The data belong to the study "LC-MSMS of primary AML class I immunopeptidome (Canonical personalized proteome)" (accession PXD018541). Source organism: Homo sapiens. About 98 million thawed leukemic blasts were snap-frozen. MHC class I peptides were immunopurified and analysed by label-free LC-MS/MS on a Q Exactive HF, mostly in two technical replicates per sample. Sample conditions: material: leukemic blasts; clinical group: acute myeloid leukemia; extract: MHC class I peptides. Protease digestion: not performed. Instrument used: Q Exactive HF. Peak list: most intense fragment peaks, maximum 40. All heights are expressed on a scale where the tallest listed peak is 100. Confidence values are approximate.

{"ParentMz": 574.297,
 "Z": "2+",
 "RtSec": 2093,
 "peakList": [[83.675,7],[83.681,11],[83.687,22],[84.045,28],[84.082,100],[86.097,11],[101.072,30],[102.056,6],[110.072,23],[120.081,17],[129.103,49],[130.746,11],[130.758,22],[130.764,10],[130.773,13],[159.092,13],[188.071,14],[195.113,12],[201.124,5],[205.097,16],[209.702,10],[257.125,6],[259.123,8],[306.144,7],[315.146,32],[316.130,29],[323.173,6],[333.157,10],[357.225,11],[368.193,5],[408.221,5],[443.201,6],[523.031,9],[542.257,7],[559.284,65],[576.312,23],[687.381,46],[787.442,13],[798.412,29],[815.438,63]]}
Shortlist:
- RSISDKQQW (very strong, 99%)
Backbone bonds with an ion: 5 of 8; Protein: Dynamin-like GTPase OPA1, mitochondrial (OPA1, O60313); Residues the ladder does not order: R1-I3, S4-D5
Identified fragments:
imm(Q-NH3) 84.045
imm(K-NH3) 84.082
imm(L/I) 86.097
imm(Q) 101.072
imm(W) 159.092
y1 205.097
y2-H2O 315.146
y2-NH3 316.130
y2 333.157
b3 357.225
b7 2+ 408.221
y3-H2O 443.201
b5-NH3 542.257
b5 559.284
b6 687.381
a7 787.442
b7-NH3 798.412
b7 815.438